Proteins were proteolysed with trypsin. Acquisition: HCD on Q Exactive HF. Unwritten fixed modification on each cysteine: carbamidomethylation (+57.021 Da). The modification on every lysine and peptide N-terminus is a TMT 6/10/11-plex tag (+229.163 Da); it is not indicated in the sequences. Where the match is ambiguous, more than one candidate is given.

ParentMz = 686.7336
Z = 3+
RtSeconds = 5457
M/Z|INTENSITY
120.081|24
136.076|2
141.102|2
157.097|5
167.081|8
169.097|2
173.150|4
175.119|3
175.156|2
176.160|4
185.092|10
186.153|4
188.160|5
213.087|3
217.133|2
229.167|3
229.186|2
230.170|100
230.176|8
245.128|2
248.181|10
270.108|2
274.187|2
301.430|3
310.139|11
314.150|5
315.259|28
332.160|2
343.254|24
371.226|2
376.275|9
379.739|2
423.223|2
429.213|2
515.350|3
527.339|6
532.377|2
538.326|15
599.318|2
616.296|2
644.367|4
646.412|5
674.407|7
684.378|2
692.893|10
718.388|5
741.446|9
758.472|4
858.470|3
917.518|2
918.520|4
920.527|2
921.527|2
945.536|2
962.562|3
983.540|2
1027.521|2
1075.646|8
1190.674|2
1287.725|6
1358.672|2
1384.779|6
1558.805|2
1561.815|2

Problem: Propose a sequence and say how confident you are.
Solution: IPSFPPDLGFPERK [near certain]

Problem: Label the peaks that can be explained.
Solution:
  230.170 cleaved tag
  315.259 a1
  343.254 b1
  120.081 imm. F
  538.326 y7 2+
  310.139 int(PPD)
  692.893 y10 2+
  185.092 int(PS)
  741.446 y4-NH3
  376.275 y1
  167.081 int(PS-H2O)
  1075.646 y7
  674.407 b4
  1287.725 y9
  1384.779 y10
  527.339 b3
  646.412 a4
  314.150 int(PSF-H2O)
  157.097 int(PS-CO)
  758.472 y4
  644.367 y9 2+
  213.087 int(PD)
  858.470 y13 2+
  962.562 y6
  515.350 y2-NH3
  532.377 y2
  371.226 y4-NH3 2+
  423.223 int(PPDL)
  1190.674 y8
  332.160 int(PSF)
  379.739 y4 2+
  945.536 y6-NH3
  245.128 int(FP)
  684.378 y10-NH3 2+
  429.213 int(PSFP)
  217.133 int(FP-CO)
  983.540 b7

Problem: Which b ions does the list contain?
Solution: b1, b3, b4 and b7.

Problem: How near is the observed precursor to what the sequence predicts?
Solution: +3.6 ppm, based on a calculated m/z of 686.7311.